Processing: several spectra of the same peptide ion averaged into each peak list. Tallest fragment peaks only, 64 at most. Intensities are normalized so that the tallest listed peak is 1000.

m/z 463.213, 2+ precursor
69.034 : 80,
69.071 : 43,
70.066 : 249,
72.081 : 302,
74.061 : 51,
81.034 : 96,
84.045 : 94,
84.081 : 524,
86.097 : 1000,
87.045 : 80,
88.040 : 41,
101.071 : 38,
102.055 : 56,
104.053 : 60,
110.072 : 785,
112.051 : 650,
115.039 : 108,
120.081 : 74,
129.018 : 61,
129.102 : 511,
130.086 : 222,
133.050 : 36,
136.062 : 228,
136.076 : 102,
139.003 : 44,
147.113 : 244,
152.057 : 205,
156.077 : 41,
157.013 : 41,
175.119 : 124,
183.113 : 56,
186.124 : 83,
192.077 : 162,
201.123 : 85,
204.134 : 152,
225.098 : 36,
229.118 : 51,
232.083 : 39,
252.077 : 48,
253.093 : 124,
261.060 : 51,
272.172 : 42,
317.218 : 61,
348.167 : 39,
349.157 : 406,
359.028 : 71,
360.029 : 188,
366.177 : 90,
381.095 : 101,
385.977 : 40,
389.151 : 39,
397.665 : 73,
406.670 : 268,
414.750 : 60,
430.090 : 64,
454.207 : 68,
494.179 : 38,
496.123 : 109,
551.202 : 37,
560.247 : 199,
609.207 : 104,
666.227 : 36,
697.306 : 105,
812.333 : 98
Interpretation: IDHY[+79.9663]LGK, 0.99
Modified residues: phosphorylation on Y4
Chemical formula: C39H61N10O14P
Matched intensity: 61%
Assigned peaks:
m/z 84.081: imm(K-NH3)
m/z 86.097: imm(L/I)
m/z 88.040: imm(D)
m/z 110.072: imm(H)
m/z 129.102: y1-H2O
m/z 130.086: y1-NH3
m/z 136.076: imm(Y)
m/z 147.113: y1
m/z 186.124: y2-H2O
m/z 201.123: a2
m/z 204.134: y2
m/z 225.098: int. DH-CO
m/z 229.118: b2
m/z 253.093: int. DH
m/z 317.218: y3
m/z 348.167: b3-H2O
m/z 349.157: y5(2+)
m/z 366.177: b3
m/z 381.095: int. HY[+79.9663]
m/z 397.665: y6-H2O(2+)
m/z 406.670: y6(2+)
m/z 454.207: prec-H2O(2+)
m/z 494.179: int. HY[+79.9663]L
m/z 496.123: int. DHY[+79.9663]
m/z 551.202: int. HY[+79.9663]LG
m/z 560.247: y4
m/z 609.207: b4
m/z 697.306: y5
m/z 812.333: y6

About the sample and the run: The sample analysed here came from Escherichia coli. Peptide fragmentation: HCD.